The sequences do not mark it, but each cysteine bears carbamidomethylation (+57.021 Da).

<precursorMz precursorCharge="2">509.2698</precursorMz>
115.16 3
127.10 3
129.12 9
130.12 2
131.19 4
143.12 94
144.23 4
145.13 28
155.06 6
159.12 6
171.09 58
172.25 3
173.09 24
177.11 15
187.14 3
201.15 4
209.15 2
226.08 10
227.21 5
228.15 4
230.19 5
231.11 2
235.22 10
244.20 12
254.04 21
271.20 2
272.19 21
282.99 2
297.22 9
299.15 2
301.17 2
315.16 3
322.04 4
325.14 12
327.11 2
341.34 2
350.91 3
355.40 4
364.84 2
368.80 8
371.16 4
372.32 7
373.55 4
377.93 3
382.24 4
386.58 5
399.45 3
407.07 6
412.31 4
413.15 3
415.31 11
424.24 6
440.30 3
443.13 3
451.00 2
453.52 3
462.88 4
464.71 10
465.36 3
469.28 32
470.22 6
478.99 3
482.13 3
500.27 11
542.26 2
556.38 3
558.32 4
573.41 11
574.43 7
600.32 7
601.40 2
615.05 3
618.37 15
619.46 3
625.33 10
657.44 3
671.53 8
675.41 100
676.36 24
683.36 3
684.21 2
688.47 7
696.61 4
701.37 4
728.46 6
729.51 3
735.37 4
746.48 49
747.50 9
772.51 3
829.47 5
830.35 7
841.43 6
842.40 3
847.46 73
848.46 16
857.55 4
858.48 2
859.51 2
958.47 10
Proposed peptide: AVTAGGRDLTG
ID confidence: 99%
Alternatives: none
PTMs: none
Formula: C41H72N14O16
Matched intensity: 59%
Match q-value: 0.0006
Observed mass: 1016.525 Da
Assigned peaks:
m/z 675.41: y7
m/z 143.12: a2
m/z 847.46: y9
m/z 171.09: b2
m/z 746.48: y8
m/z 676.36: y7 13C
m/z 254.04: b3-H2O
m/z 272.19: b3
m/z 848.46: y9 13C
m/z 618.37: y6
m/z 177.11: y2
m/z 244.20: a3
m/z 325.14: b4-H2O
m/z 415.31: y9-H2O²⁺
m/z 500.27: precursor-H2O²⁺
m/z 747.50: y8 13C
m/z 600.32: y6-H2O
m/z 159.12: y2-H2O
m/z 841.43: b9
m/z 829.47: y9-H2O
m/z 382.24: b5-H2O
m/z 842.40: b9 13C
m/z 657.44: y7-H2O
m/z 619.46: y6 13C

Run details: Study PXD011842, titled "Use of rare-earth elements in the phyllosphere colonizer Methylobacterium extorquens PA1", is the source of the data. The sample originates from Methylorubrum extorquens PA1. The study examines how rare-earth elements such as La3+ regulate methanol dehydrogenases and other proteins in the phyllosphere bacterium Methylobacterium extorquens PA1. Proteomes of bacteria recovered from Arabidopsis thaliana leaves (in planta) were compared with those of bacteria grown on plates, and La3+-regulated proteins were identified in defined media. Conditions of this sample: strain: PA1; material: bacterial cells; setting: in planta (Arabidopsis thaliana phyllosphere). Digested with trypsin. Instrument = Orbitrap Fusion; fragmentation = HCD. Expect fragment mass errors of up to 0.5 m/z.